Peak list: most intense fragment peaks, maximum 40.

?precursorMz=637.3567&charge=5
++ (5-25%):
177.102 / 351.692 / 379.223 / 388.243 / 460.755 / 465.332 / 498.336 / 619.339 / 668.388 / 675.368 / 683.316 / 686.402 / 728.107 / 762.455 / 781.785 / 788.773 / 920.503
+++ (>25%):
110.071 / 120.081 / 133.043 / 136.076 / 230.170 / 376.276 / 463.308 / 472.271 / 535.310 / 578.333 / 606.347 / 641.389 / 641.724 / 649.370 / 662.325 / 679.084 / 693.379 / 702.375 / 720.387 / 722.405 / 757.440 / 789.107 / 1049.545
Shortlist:
- (+229.16)-NQFTVAQYEK(+229.16)FEEDYVK(+229.16)K(+229.16) (0.90)
Matched intensity: 33% | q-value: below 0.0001 | Protein match: Sulfotransferase 1 family member D1 (Sult1d1, Q3UZZ6) | Organism: Mus musculus | Order taken from the database: N1-Q2, A6-Q7, Y8-D14, Y15-K17
Identified fragments:
120.081 F immonium
136.076 Y immonium
230.170 cleaved tag
376.276 y1
472.271 b2
498.336 y4++
619.339 b3
702.375 b4-H2O
720.387 b4
722.405 y11+++
788.773 y13+++
789.107 y13+++ isotope

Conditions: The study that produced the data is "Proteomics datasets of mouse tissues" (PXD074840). Taxon: Mus musculus. Conditions of this sample: strain: C57BL/6N; sex: male and female mixed in TMT set. The proteins were cleaved with trypsin. Acquisition: HCD on Orbitrap Exploris 240.